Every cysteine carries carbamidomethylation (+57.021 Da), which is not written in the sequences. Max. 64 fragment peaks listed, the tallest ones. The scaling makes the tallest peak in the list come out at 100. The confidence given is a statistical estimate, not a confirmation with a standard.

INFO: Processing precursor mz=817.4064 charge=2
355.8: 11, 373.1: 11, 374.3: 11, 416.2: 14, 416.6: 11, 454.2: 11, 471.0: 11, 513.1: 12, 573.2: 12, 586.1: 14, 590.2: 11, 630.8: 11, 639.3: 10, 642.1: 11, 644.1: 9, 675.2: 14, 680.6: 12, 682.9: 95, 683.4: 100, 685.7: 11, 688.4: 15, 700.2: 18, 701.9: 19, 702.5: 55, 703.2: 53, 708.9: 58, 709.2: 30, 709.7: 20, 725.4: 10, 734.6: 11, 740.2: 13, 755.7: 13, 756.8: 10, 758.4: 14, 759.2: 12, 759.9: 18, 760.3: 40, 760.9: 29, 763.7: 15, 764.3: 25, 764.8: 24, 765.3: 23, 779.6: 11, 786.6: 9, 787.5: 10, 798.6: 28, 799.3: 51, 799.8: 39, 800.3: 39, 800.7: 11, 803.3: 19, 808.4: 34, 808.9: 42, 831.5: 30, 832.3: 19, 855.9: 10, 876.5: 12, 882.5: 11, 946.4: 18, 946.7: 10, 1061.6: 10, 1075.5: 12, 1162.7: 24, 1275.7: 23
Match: TEKLSEDGENDKLR, 99%
Chemical formula: C66H112N20O28
Precursor error: +1.7 ppm
Share of listed intensity explained: 18%
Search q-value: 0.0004
Precursor neutral mass: 1632.798 Da
Residues whose order the peaks leave open: T1-E2, G8-D11, K12-R14
Assignments: 702.5 is y12²⁺; 808.4 is prec-H2O²⁺; 831.5 is y7; 1162.7 is y10; 1275.7 is y11; 803.3 is b7; 946.4 is y8; 688.4 is b6; 416.2 is y3; 1075.5 is y9; 454.2 is b4-H2O

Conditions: The biological material was derived from Arabidopsis thaliana. Experimental condition: strain: Col-0; material: seedlings; time: 12 days growth; extract: Strep-Tactin affinity purification of TST-AGO1 complexes. enzyme=trypsin. Fragmentation was carried out by CID, with Orbitrap Fusion as the instrument. Expect fragment mass errors of up to 0.5 m/z.